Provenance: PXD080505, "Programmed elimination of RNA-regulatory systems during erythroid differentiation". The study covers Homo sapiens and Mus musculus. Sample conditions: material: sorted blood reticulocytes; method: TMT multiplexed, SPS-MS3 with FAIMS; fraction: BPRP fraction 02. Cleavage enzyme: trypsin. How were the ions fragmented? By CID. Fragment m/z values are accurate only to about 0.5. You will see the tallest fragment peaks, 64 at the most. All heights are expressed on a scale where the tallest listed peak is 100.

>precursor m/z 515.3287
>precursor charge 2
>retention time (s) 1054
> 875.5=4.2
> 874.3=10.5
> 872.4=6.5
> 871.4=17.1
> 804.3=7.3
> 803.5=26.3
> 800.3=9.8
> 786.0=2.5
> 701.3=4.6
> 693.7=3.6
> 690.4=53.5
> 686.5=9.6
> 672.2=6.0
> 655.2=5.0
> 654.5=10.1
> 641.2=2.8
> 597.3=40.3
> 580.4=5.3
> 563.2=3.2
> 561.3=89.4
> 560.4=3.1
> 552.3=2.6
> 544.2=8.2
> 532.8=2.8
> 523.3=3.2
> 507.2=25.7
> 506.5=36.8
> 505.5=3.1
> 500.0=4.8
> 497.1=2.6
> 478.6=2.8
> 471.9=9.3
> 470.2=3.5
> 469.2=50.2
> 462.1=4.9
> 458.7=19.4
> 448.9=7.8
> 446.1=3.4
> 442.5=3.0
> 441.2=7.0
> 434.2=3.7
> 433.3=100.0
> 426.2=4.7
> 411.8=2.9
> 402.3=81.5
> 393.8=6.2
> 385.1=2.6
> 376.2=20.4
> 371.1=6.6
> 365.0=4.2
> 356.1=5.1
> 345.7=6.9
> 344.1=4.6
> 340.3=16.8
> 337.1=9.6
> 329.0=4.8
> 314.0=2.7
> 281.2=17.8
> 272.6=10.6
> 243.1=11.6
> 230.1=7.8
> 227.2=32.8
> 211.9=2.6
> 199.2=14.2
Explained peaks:
* 376.2 = y1+ +K[TMT6plex]
* 433.3 = y2+ +G
* 561.3 = y3+ +Q
* 690.4 = y4+ +E
* 345.7 = y4++
* 803.5 = y5+ +L
* 402.3 = y5++
* 458.7 = y6++ +L
* 227.2 = b2+ +IL
* 340.3 = b3+ +L
* 469.2 = b4+ +E
* 597.3 = b5+ +Q
* 654.5 = b6+ +G
* 580.4 = b5-NH3+
* 199.2 = a2+
* 506.5 = prec-H2O++
* 434.2 = y2+ isotope
* 470.2 = b4+ isotope
Likeliest peptide: ILLEQGK[TMT6plex]
Assignment confidence: 98%
Mods: a TMT 6/10/11-plex tag on K7 | Theoretical neutral mass: 1028.6433 Da | Bonds covered: 6 of 6 | Order not fixed by the main ion series: none